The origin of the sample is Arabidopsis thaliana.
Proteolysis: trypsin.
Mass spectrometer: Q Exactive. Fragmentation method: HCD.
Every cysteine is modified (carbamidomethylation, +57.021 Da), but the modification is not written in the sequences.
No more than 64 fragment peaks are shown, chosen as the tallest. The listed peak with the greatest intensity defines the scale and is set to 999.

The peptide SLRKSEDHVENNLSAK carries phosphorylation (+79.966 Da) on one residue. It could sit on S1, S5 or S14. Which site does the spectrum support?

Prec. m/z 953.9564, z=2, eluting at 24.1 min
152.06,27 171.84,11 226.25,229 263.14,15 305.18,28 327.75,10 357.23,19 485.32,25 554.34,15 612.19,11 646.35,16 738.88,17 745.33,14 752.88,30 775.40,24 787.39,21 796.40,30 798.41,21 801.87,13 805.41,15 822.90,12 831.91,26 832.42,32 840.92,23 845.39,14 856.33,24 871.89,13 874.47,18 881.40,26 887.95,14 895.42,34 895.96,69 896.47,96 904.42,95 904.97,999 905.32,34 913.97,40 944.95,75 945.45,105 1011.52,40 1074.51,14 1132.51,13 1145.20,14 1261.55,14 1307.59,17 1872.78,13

On the basis of b_3 at 357.23 and b_4 at 485.32, the site that fits is S5, not S1. The ion evidence from y_3 at 305.18, y_7 at 775.40 and y_9 at 1011.52 matches a modified S5 and not a modification on S14. site: S5 | peptide: SLRKS(ph)EDHVENNLSAK.

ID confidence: secure, 99%
Interpreted peaks: precursor-H3PO4++ = 904.97, precursor-NH3++ = 945.45, precursor-H2O++ = 944.95, y_9 = 1011.52, b_15-H3PO4++ M+1 = 832.42, b_13-H3PO4++ = 752.88, b_14-H3PO4++ = 796.40, y_3 = 305.18, b_15-H3PO4++ = 831.91, b_4 = 485.32, y_7 = 775.40, b_7-H3PO4 = 798.41, b_3 = 357.23, y_8 = 874.47, y_6 = 646.35, b_5-H3PO4 = 554.34, b_10 = 1261.55, b_14++ = 845.39, b_12++ = 745.33, b_9 = 1132.51, b_15-H2O++ = 871.89, b_13++ = 801.87